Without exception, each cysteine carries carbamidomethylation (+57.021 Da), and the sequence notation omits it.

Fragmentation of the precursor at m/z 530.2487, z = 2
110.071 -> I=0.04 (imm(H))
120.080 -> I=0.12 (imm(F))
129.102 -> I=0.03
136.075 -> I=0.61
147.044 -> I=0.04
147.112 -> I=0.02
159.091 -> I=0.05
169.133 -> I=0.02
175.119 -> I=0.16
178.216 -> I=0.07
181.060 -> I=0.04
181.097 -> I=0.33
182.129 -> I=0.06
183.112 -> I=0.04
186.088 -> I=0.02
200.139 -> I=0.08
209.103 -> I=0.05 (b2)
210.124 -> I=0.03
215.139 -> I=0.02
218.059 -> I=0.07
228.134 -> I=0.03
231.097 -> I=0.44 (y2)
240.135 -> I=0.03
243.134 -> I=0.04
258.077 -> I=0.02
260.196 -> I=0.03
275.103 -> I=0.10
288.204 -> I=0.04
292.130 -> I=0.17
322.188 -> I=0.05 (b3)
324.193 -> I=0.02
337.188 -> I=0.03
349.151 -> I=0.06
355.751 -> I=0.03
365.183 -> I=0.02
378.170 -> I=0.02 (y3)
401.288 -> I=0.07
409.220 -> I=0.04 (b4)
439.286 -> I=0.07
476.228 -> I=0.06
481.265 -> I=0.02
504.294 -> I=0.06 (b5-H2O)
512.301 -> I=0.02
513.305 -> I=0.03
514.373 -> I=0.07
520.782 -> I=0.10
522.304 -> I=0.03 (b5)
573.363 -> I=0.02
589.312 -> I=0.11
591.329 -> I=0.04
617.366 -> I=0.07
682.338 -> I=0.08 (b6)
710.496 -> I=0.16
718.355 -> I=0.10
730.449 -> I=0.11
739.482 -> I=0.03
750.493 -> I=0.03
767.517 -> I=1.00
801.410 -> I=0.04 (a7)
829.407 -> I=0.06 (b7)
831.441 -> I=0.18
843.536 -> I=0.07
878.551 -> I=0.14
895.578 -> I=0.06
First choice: AHLSICFPD
Confidence: firm
PTMs: only the fixed ones | Theoretical neutral mass: 1058.4855 Da | Precursor mass error: -2.5 ppm | Cleavages seen: 6 of 8 | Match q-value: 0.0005 | Precursor neutral mass: 1058.483 Da | Peptide ends: one end was not made by the enzyme

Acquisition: Sample: Homo sapiens. Conditions of this sample: material: retinal pigment epithelium, organelle-enriched fraction; clinical group: no AMD (Minnesota Grading System stage 1). The protease here was trypsin. Mass spectrometer: Orbitrap Fusion Lumos.